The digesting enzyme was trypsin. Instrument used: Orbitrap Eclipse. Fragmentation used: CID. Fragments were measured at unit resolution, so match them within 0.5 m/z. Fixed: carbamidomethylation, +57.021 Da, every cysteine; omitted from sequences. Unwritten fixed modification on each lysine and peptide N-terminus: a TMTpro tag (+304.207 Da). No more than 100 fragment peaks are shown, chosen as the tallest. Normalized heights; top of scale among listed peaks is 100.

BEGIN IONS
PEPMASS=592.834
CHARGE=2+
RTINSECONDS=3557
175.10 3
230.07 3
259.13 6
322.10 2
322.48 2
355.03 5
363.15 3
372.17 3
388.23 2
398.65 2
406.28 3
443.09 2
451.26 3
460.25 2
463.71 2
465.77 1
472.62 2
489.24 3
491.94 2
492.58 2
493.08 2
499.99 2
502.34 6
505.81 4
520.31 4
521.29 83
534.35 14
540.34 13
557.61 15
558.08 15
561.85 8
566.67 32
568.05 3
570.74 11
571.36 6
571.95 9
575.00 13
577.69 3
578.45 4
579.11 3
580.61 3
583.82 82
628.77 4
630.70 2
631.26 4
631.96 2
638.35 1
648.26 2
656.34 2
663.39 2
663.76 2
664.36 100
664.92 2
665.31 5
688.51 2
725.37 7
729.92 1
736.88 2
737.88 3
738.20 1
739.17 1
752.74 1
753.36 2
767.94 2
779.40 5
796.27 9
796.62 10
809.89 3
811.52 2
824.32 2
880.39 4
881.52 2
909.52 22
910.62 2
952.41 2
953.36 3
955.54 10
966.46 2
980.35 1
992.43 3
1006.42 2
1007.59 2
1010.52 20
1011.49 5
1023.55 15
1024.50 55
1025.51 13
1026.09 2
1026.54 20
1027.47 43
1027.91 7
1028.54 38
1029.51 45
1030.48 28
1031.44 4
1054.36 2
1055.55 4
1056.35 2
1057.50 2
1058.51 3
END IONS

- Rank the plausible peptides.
  TDGFALTR
How sure: 99%

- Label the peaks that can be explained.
  y6: 664.36
b2: 521.29
p-H2O++: 583.82
b6: 909.52
b7: 1010.52
b5: 796.27
b4: 725.37
y2-NH3: 259.13
b7 isotope: 1011.49
y7: 779.40
b3: 578.45
y1: 175.10
b1: 406.28
y4: 460.25
b6 isotope: 910.62